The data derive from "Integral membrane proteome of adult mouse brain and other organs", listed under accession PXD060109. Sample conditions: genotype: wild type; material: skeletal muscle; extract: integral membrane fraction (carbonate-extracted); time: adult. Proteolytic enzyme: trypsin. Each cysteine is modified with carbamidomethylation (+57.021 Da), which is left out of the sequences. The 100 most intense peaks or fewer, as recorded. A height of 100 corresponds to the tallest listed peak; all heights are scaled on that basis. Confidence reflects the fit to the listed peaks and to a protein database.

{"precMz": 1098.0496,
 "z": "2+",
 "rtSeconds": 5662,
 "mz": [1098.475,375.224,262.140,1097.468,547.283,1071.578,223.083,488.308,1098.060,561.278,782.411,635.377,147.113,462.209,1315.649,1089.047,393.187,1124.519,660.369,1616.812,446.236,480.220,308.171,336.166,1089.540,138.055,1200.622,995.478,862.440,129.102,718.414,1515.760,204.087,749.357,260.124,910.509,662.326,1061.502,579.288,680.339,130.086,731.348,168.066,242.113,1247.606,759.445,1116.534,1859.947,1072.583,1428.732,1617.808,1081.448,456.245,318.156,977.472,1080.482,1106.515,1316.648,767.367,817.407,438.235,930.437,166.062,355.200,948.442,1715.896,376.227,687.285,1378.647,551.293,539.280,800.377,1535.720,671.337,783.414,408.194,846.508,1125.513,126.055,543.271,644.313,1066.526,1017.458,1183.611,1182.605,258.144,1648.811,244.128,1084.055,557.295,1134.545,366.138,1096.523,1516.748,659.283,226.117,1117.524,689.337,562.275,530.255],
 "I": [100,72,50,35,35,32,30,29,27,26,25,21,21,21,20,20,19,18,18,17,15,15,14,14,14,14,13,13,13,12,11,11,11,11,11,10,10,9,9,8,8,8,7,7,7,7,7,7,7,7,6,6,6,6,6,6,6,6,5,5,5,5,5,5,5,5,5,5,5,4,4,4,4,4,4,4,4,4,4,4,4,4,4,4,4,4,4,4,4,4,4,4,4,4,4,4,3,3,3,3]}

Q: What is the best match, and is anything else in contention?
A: {"(fo)-HGIGSVTSIDEPSQVITGNQK": "85%"}

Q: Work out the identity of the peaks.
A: 547.283 y5; 1071.578 y10; 223.083 b2; 561.278 b6-H2O; 147.113 y1; 462.209 b5-H2O; 1315.649 y12; 1089.047 prec-H2O++; 393.187 b4; 1124.519 b11; 660.369 y6; 1616.812 y15; 446.236 y4; 480.220 b5; 308.171 a3; 336.166 b3; 1089.540 prec-H2O++ isotope; 1200.622 y11; 995.478 b10; 862.440 b9-H2O; 129.102 y1-H2O; 1515.760 y14; 749.357 b8-H2O; 662.326 b7-H2O; 579.288 b6; 680.339 b7; 130.086 y1-NH3; 1859.947 y18; 1072.583 y10 isotope; 1428.732 y13; 1617.808 y15 isotope; 318.156 b3-H2O; 977.472 b10-H2O; 1106.515 b11-H2O; 1316.648 y12 isotope; 767.367 b8; 166.062 b1; 1715.896 y16; 551.293 a6; 1535.720 b15; 1125.513 b11 isotope; 1183.611 y11-H2O isotope; 1182.605 y11-H2O; 258.144 y2-NH3; 1648.811 b16; 244.128 int GSV; 1096.523 a11; 226.117 int GSV-H2O; 530.255 y5-NH3